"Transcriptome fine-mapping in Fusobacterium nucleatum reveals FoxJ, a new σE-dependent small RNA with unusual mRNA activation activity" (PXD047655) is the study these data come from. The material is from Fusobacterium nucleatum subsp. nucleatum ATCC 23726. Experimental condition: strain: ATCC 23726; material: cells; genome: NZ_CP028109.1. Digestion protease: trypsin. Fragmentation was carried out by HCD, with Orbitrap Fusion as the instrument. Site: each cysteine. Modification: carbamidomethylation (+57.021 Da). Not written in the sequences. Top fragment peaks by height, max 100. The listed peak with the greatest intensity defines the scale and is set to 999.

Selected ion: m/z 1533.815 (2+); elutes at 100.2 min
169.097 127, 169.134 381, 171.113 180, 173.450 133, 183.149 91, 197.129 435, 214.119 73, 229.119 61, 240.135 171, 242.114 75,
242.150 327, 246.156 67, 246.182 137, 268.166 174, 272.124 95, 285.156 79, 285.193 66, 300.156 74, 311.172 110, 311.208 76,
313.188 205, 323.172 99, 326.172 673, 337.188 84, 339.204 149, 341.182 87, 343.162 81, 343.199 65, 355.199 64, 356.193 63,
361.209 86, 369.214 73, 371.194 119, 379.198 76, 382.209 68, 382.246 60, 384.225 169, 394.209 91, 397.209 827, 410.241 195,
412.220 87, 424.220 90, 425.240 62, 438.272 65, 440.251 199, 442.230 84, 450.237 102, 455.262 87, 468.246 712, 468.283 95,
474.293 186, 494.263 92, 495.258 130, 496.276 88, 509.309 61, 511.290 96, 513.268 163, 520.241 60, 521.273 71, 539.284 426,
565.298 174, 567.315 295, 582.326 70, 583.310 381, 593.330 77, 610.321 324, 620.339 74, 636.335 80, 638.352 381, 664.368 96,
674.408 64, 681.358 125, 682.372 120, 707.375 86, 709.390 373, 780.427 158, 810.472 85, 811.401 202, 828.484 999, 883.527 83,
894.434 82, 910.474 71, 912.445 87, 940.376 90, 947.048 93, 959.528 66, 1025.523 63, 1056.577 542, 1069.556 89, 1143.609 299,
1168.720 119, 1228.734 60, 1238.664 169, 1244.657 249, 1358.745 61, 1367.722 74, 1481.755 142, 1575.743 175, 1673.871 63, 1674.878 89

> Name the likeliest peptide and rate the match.
VAAAPVEAAPAATATTGGTTITSPMPGSILDVK
ID confidence: strong, 90%
Next best: none in contention

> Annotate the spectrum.
y8+ 828.484
APVE internal 397.209
PVEAA internal 468.246
PVE internal 326.172
y10+ 1056.577
PGSILD internal 583.310
b7+ 638.352
b8+ 709.390
b3+ 242.150
y11+ 1143.609
y12+ 1244.657
b4+ 313.188
b5+ 410.241
y4+ 474.293
b2+ 171.113
PVEAAP internal 565.298
APV internal 268.166
AAP internal 240.135
PAATAT internal 513.268
b9+ 780.427
AAPV internal 339.204
y2+ 246.182
VEAA internal 371.194
AAAP internal 311.172
PGSIL internal 468.283
EAA internal 272.124
y17+ iso1 1674.878
PAATA internal 412.220
PAAT internal 341.182
y3+ 361.209
y8-H2O+ 810.472
PGS internal 242.114
VEA internal 300.156
b7-H2O+ 620.339
AAA internal 214.119
y9+ 959.528
a4+ 285.193
y3-H2O+ 343.199
PGSI internal 355.199
y6+ 674.408
y17+ 1673.871
b6+ 509.309
a5+ 382.246

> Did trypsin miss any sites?
No missed sites.

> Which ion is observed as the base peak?
Ion y8+ is the peak at m/z 828.484: the last 8 residues (PGSILDVK), charge 1+.